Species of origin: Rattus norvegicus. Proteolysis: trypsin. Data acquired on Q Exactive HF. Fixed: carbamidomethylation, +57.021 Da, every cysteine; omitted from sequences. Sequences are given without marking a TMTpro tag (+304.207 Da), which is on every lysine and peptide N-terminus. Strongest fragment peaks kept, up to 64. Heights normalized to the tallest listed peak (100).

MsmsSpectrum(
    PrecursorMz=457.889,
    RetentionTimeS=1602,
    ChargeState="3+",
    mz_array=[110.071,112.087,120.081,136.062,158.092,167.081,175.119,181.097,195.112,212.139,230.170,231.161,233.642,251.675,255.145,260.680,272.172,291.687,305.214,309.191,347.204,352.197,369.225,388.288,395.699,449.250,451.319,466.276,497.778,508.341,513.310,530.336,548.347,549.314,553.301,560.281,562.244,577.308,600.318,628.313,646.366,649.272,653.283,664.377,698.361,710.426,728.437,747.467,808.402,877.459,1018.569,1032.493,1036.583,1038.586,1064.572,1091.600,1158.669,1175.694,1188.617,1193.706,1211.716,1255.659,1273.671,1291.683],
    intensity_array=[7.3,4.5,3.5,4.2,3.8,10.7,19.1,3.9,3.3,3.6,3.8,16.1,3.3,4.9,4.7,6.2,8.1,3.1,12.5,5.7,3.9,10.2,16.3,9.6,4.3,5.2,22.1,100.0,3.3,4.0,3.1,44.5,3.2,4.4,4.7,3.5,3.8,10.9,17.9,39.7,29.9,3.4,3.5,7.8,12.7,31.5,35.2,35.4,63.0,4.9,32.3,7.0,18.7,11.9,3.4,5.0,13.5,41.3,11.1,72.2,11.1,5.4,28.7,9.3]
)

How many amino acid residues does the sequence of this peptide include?
It contains 8 residues.

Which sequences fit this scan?
* RS(+79.97)PT(+79.97)PPPR | 99%

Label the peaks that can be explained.
175.119 [y(1)]; 272.172 [y(2)]; 369.225 [y(3)]; 466.276 [y(4)]; 233.642 [y(4)^2+]; 231.161 [b(1)^2+]; 628.313 [b(2)]; 158.092 [y(1)-NH3]; 255.145 [y(2)-NH3]; 352.197 [y(3)-NH3]; 449.250 [y(4)-NH3]; 549.314 [y(5)-H3PO4]; 646.366 [y(6)-H3PO4]; 530.336 [b(2)-H3PO4]; 808.402 [b(4)-H3PO4]; 600.318 [a(2)]; 195.112 [int PP]; 112.087 [Imm-R-NH3]; 305.214 [tag ion]

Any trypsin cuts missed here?
1 skipped, after R1.

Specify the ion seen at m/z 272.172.
Peak at m/z 272.172, assigned y(2): the last 2 residues (PR), charge 1+.

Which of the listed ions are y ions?
y1, y2, y3 and y4.